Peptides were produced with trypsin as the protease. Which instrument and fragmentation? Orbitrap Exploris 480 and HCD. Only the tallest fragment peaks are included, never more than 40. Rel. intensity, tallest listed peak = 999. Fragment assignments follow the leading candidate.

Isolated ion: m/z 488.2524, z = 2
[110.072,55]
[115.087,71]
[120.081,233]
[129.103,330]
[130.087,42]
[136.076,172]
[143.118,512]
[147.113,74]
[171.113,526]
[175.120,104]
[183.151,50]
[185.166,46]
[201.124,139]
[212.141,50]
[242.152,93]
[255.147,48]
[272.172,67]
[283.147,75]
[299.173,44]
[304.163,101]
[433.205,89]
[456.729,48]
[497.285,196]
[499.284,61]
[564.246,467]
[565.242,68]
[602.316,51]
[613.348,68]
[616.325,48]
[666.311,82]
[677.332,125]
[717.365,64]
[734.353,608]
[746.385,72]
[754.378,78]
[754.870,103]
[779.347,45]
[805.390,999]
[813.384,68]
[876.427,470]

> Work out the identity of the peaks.
143.118 [a2], 171.113 [b2], 175.120 [y1], 242.152 [b3], 299.173 [b4], 304.163 [y2], 433.205 [y3], 564.246 [y4], 677.332 [y5], 734.353 [y6], 805.390 [y7], 876.427 [y8]

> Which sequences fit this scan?
* VAAGIMEER: 99%